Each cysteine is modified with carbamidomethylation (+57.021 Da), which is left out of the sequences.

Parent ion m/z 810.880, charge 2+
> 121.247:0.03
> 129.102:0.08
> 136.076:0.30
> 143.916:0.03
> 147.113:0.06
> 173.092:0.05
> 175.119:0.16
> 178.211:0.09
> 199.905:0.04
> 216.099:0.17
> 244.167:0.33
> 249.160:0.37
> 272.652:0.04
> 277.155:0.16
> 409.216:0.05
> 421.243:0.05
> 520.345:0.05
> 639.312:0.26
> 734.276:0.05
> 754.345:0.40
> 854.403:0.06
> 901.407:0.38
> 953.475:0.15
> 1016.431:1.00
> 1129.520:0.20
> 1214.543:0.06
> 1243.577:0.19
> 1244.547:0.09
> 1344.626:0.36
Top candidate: LYTNIDFDTEAYR [0.99]
Matched intensity: 76%
Bond coverage: 9 of 12
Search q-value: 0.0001
Protein match: Cytosolic non-specific dipeptidase (LOC113492664, A0A7E5VCN0)
Protein positions: 279-291
Organism: Trichoplusia ni
Residues the ladder does not order: L1-Y2, T9-E10, A11-Y12
Peak annotations: 175.119 is y1 | 409.216 is y3 | 639.312 is y5 | 754.345 is y6 | 901.407 is y7 | 1016.431 is y8 | 1129.520 is y9 | 1243.577 is y10 | 1344.626 is y11 | 277.155 is b2 | 249.160 is a2 | 216.099 is int. TN | 136.076 is Imm-Y

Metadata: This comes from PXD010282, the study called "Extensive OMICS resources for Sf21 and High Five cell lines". The study covers Spodoptera frugiperda and Trichoplusia ni. Recorded for this sample: strain: High Five; material: cells; extract: tryptic peptides, high pH reversed-phase prefractionated; method: MaxQuant Andromeda peak list, HCD FTMS. Proteins were cut into peptides with trypsin. Fragment m/z values are singly charged equivalents where a charge could be assigned, and as recorded otherwise.